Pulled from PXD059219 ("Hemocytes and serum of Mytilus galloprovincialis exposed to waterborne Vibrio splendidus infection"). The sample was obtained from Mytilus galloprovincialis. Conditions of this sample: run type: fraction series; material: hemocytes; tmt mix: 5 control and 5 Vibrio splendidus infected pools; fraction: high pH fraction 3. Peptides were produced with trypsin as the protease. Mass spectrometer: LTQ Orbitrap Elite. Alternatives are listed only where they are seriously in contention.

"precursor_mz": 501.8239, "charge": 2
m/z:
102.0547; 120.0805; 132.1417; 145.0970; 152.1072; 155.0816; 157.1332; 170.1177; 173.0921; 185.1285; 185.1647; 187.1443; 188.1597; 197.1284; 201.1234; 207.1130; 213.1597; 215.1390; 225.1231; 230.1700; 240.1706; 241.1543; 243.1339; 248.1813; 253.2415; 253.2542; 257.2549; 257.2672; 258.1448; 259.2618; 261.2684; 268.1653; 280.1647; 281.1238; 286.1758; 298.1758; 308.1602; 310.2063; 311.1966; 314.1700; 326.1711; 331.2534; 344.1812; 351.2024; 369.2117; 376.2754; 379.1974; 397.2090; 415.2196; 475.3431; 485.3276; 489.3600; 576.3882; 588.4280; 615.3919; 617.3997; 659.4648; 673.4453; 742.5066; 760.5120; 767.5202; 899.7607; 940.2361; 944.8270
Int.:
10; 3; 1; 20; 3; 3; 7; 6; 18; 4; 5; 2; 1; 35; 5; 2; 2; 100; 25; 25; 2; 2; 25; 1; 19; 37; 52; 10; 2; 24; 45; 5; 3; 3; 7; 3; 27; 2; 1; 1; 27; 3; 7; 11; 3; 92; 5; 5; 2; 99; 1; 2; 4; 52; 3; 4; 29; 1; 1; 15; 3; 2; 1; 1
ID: ELTALVK[TMT6plex], confident
Modifications: a TMT 6/10/11-plex tag on K7
Elemental formula: C43[13C]4H84N9[15N]O13
Calculated mass: 1001.6324 Da
Backbone bonds with an ion: 5 of 6
Precursor neutral mass: 1001.633 Da
Order not shown by the fragments: E1-L2
Assigned peaks: 376.2754 (y1+), 475.3431 (y2+), 588.4280 (y3+), 659.4648 (y4+), 760.5120 (y5+), 243.1339 (b2+), 344.1812 (b3+), 415.2196 (b4+), 742.5066 (y5-H2O+), 225.1231 (b2-H2O+), 326.1711 (b3-H2O+), 397.2090 (b4-H2O+), 102.0547 (a1+), 215.1390 (a2+), 145.0970 (internal TA-CO), 155.0816 (internal TA-H2O), 157.1332 (internal AL-CO), 173.0921 (internal TA), 185.1285 (internal AL), 185.1647 (internal LV-CO), 213.1597 (internal LV), 268.1653 (internal LTA-H2O), 286.1758 (internal LTA), 230.1700 (intact tag)